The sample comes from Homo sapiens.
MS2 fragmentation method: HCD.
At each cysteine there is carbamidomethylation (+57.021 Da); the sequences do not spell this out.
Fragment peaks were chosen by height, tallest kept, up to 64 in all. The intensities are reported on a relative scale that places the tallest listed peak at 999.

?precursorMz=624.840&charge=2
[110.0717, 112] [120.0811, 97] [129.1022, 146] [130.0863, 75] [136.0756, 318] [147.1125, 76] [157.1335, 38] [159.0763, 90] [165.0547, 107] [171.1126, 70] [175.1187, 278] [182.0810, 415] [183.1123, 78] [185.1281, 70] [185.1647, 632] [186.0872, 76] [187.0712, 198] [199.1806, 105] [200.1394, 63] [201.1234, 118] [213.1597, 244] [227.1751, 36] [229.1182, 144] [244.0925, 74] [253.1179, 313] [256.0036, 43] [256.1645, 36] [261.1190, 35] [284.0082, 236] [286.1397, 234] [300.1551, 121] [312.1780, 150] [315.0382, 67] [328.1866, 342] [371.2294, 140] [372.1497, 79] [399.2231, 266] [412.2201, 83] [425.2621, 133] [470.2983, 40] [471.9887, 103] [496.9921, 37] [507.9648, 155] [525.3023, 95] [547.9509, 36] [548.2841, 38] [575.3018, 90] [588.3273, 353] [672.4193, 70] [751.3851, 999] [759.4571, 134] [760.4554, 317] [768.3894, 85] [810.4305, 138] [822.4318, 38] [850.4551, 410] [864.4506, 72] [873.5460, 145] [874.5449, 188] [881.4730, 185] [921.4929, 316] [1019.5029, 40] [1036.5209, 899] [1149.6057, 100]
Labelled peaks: 110.0717 imm. H; 136.0756 imm. Y; 159.0763 internal-DA-CO; 171.1126 internal-AV; 175.1187 y1; 185.1647 a2; 187.0712 internal-DA; 201.1234 internal-LD-CO; 213.1597 b2; 229.1182 internal-LD; 286.1397 internal-DAV; 300.1551 internal-LDA; 312.1780 y2; 328.1866 b3; 371.2294 a4; 399.2231 b4; 425.2621 y3; 575.3018 y9^2; 588.3273 y4; 751.3851 y5; 850.4551 y6; 921.4929 y7; 1019.5029 y8-NH3; 1036.5209 y8; 1149.6057 y9
Best hit: VLDAVYYLHR (99%)
Modified residues: none | Elemental formula: C59H89N15O15 | Matched intensity: 62% | Backbone bonds with an ion: 9 of 9 | Observed mass: 1247.665 Da